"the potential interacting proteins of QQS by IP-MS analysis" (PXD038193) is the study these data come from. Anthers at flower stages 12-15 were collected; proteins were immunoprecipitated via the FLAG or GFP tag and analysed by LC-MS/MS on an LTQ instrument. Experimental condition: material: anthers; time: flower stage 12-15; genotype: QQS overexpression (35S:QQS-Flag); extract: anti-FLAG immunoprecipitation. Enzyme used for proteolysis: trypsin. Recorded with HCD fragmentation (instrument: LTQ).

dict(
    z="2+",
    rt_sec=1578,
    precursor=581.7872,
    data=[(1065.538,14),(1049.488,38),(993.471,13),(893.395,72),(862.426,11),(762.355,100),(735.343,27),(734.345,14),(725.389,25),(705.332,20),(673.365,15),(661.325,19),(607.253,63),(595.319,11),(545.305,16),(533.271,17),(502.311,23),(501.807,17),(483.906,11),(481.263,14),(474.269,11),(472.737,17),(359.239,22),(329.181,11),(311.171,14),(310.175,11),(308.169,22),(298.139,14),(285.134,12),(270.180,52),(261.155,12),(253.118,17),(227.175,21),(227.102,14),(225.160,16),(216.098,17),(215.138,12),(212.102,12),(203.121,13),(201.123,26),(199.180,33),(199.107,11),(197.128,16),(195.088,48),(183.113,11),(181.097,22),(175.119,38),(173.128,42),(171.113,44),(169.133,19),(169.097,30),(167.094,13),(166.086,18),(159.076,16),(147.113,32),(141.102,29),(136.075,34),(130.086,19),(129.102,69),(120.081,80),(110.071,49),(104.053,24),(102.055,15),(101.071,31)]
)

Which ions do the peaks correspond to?
175.119 [y1+ +R], 359.239 [y3+ +IA], 474.269 [y4+ +D], 545.305 [y5+ +A], 705.332 [y6+ +C(+57.02)], 762.355 [y7+ +G], 893.395 [y8+ +M], 1049.488 [y10+ +GV], 171.113 [b2+ +IG], 270.180 [b3+ +V], 104.053 [imm(M)]

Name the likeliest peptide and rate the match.
1. IGVMGC(+57.02)ADIAR - 99%